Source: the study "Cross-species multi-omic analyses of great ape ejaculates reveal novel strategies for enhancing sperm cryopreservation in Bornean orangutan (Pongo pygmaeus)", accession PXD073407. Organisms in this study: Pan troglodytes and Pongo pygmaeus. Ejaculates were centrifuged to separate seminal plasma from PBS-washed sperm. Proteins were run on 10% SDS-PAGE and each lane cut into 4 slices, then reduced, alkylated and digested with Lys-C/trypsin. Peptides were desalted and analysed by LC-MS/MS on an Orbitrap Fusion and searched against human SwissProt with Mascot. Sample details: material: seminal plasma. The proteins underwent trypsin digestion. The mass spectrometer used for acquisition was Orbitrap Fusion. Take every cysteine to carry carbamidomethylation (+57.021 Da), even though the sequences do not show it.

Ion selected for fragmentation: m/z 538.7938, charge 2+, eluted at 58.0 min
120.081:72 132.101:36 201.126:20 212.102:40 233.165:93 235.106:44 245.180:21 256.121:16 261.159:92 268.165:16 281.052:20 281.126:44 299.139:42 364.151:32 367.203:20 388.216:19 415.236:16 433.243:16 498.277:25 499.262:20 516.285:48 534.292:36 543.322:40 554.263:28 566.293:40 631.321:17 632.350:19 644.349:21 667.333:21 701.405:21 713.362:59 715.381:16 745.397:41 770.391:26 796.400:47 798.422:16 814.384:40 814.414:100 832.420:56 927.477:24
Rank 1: FLATTPNSLL [0.90]
Formula: C50H81N11O15 | Monoisotopic mass: 1075.5914 Da | Mass error: -17.0 ppm | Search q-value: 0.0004 | Measured neutral mass: 1075.573 Da | Order not shown by the fragments: F1-L2, A3-T4, P6-N7
Peaks accounted for:
- 132.101: y(1)
- 543.322: y(5)
- 644.349: y(6)
- 261.159: b(2)
- 433.243: b(4)
- 534.292: b(5)
- 745.397: b(7)
- 832.420: b(8)
- 798.422: y(8)-H2O
- 415.236: b(4)-H2O
- 516.285: b(5)-H2O
- 814.414: b(8)-H2O
- 927.477: b(9)-H2O
- 233.165: a(2)
- 212.102: internal PN
- 120.081: imm F